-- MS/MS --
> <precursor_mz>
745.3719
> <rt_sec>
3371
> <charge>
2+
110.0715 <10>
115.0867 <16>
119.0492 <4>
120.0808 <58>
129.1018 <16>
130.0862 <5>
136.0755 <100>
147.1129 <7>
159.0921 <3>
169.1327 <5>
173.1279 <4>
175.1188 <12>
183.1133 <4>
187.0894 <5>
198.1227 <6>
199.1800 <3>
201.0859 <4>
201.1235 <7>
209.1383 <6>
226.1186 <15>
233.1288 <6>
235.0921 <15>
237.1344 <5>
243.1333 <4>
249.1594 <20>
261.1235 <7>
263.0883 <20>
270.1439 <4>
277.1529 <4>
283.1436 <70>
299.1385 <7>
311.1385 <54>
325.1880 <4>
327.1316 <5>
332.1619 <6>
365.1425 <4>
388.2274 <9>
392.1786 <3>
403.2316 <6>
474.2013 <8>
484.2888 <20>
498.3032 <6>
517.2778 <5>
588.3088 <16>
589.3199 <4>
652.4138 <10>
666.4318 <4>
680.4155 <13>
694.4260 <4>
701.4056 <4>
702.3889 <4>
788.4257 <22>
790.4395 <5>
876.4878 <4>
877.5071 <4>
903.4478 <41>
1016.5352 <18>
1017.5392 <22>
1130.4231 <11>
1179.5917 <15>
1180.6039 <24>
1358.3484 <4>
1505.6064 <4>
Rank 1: FYYIDSLAENVR
Estimated confidence: confident, 99%
Elemental formula: C69H100N16O21
Calculated mass: 1488.7249 Da
Explained intensity: 62%
Backbone bonds with an ion: 7 of 11
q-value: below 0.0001
Source protein: Regucalcin-like (LOC103509948, A0A1S3D2F1)
Residues: 122-133
Organism: Diaphorina citri
Measured neutral mass: 1488.729 Da
Order not fixed by the main ion series: F1-Y2, S6-L7, A8-E9, N10-V11
Identified fragments: F immonium (120.08), Y immonium (136.08), internal SL-CO (173.13), y1 (175.12), internal SL-H2O (183.11), internal AE (201.09), internal SL (201.12), internal YI-CO (249.16), internal YI (277.15), a2 (283.14), internal YY-CO (299.14), b2 (311.14), internal YY (327.13), y3 (388.23), internal YID (392.18), b3 (474.20), y5 (588.31), y7 (788.43), y8 (903.45), y9 (1016.54), y9+i (1017.54), y10 (1179.59)

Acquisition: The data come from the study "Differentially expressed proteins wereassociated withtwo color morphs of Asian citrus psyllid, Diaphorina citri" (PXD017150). The biological source of the sample is Diaphorina citri. The study compares protein profiles of blue and non-blue (gray and yellow) color morphs of the Asian citrus psyllid, which differ in flight capacity and in how efficiently they transmit the Huanglongbing-associated bacterium. It also asks how infection with that bacterium changes the abundance of immunity-related proteins in each morph. Whole psyllids cryoground, TCA/acetone precipitation, urea/TEAB resuspension, DTT reduction, MMTS alkylation, trypsin digestion, MCX SPE cleanup; LC-MS/MS on a Q Exactive. Proteins were digested with trypsin. Tandem mass spectra were obtained on Q Exactive.